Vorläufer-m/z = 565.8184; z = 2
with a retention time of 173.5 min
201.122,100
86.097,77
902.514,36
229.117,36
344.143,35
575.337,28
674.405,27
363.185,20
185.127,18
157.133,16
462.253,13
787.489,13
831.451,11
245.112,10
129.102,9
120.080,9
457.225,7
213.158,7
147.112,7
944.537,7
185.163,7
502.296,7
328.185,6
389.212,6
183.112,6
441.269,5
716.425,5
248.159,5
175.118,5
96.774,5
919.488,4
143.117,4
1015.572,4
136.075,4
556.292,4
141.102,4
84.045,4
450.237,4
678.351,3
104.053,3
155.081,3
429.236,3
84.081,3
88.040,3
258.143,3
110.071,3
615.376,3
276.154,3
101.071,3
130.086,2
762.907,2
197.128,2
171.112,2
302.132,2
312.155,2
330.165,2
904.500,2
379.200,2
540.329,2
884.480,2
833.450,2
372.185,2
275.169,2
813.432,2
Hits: unidentified

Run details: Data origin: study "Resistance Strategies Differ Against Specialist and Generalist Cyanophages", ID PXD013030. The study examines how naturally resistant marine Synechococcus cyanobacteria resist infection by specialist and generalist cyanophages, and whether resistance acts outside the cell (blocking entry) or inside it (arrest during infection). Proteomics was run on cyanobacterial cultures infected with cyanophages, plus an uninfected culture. Sample conditions: organism: Synechococcus; treatment: cyanophage infection. Proteins were proteolysed with trypsin. Instrument used: Q Exactive. Fragmentation used: HCD.